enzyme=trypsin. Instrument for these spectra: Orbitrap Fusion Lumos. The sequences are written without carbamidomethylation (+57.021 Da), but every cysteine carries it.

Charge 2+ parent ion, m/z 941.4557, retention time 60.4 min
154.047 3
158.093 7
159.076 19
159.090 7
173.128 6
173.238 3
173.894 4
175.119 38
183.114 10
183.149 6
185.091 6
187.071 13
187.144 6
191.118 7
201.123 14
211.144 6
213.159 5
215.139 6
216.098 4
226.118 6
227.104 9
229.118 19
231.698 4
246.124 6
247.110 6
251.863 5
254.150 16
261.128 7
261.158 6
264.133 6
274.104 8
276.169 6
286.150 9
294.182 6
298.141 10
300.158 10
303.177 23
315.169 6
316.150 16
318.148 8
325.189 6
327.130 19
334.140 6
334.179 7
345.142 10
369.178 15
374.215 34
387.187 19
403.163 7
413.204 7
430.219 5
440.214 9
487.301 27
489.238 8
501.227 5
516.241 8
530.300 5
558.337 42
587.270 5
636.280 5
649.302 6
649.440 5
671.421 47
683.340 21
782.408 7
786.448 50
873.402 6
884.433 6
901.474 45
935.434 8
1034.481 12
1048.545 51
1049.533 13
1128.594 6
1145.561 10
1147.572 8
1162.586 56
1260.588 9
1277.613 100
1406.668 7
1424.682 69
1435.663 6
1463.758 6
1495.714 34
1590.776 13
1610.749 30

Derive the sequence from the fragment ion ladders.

The precursor's neutral mass is 1880.897 Da, given m/z 941.4557 and charge 2+.

The y ions, taken from the C-terminus, build up from water plus a proton (19.018):
y1 175.119: +156.101 = R
y2 303.177: +128.058 = Q
y3 374.215: +71.038 = A
y4 487.301: +113.086 = L/I
y5 558.337: +71.036 = A
y6 671.421: +113.084 = L/I
y7 786.448: +115.027 = tentatively D
y8 901.474: +115.026 = D
y9 1048.545: +147.071 = F
y10 1162.586: +114.041 = N
y11 1277.613: +115.027 = D
y12 1424.682: +147.069 = F
y13 1495.714: +71.032 = A
y14 1610.749: +115.035 = D
From the last y ion to the whole peptide (MH+): 271.16 = residues not identified by this step

b series (read from the N-terminus; start 1.007, a proton):
b2 159.076: +158.069 = a gap that may be A + S, or G + T (this step gives no order)
b4 387.187: +228.111 = a gap that may be D + L/I, or E + V, or M + P (this step gives no order)

The complement of y 1610.749 lies 113.09 from b 159.076: L/I

From these steps alone: [158.069]LDAFDNFD[115.027]LALAQR. L stands for leucine or isoleucine, which have the same mass.

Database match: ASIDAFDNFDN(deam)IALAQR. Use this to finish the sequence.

158.069 Da is AS, whose residues add up to 158.069.
115.027 Da is N(deam), whose residues add up to 115.027.
Its calculated mass is 1880.890 Da, and the precursor gives 1880.897.

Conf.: secure
Assignments:
158.09 → y1-NH3
159.08 → b2
173.13 → internal-SI-CO
175.12 → y1
183.11 → internal-SI-H2O
187.07 → internal-DA
201.12 → internal-SI
229.12 → internal-ID
254.15 → b3-H2O
286.15 → y2-NH3
298.14 → internal-SID-H2O
300.16 → internal-IDA
303.18 → y2
316.15 → internal-SID
334.14 → internal-DAF
369.18 → b4-H2O
374.22 → y3
387.19 → b4
440.21 → b5-H2O
487.30 → y4
558.34 → y5
671.42 → y6
786.45 → y7
901.47 → y8
1048.55 → y9
1145.56 → y10-NH3
1162.59 → y10
1260.59 → y11-NH3
1277.61 → y11
1406.67 → y12-H2O
1424.68 → y12
1495.71 → y13
1610.75 → y14